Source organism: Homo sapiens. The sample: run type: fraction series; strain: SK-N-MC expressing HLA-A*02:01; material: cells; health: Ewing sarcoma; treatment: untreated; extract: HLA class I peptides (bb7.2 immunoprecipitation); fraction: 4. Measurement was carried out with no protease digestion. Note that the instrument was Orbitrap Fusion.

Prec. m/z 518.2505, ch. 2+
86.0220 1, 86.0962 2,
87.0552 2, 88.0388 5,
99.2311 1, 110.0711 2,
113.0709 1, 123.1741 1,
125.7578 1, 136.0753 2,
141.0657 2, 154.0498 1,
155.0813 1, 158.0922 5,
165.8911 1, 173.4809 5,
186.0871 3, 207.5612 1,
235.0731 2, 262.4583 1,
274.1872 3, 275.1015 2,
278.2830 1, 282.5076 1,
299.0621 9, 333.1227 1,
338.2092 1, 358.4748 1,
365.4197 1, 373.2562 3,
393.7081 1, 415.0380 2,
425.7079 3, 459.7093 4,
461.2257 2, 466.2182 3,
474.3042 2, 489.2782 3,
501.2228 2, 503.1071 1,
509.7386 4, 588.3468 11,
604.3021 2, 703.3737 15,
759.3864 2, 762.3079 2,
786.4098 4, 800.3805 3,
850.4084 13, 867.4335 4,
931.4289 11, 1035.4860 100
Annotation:
1035.4860  precursor
703.3737  y6
850.4084  y7
588.3468  y5
158.0922  a2
88.0388  immonium D
786.4098  y7-CH4SO
459.7093  b8++
509.7386  precursor-NH3++
186.0871  b2
274.1872  y2
373.2562  y3
425.7079  y7++
474.3042  y4
461.2257  y8++
87.0552  a1
762.3079  b7
333.1227  b3
393.7081  y7-CH4SO++
Matches:
#1 NAM[Oxidation]DNTVRV | high, 99%
Modifications: oxidation on M3
Chemical formula: C40H70N14O16S
Precursor neutral mass: 1034.486 Da